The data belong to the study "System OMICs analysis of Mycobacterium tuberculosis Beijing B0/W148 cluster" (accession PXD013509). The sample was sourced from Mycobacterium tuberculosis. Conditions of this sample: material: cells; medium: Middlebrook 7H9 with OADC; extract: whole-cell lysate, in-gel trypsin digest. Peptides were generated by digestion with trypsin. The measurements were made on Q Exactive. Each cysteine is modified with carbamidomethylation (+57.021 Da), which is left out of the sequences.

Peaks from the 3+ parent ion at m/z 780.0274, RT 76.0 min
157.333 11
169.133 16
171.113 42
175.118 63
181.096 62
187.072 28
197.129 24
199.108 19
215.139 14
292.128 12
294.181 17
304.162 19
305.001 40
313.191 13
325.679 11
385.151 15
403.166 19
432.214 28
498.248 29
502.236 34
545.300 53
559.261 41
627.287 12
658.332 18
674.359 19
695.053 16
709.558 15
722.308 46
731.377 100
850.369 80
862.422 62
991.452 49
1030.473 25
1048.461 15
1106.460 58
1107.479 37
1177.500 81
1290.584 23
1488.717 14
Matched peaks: 175.12 (y1 +R), 304.16 (y2 +E), 432.21 (y3 +Q), 545.30 (y4 +L), 674.36 (y5 +E), 731.38 (y6 +G), 862.42 (y7 +M), 991.45 (y8 +E), 1106.46 (y9 +D), 1177.50 (y10 +A), 1290.58 (y11 +L), 1488.72 (y13 +PT), 403.17 (b4), 502.24 (b5 +V), 559.26 (b6 +G), 722.31 (b7 +Y), 850.37 (b8 +Q), 1048.46 (b10 +PT), 181.10 (b2-CH4SO), 385.15 (b4-H2O), 1030.47 (b10-H2O), 171.11 (AV internal), 187.07 (AD internal), 197.13 (TL-H2O internal), 199.11 (PT internal), 215.14 (TL internal), 292.13 (YQ internal)
Best hit: M[Oxidation]PSAVGYQPTLADEMGELQER
Chance of being right: 99%
PTMs: oxidation on M1 | Calculated mass: 2337.0617 Da | Precursor mass error: -0.6 ppm | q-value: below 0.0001 | Protein's organism: Mycobacterium tuberculosis | Stretches of unproven order: M1-A4, P9-T10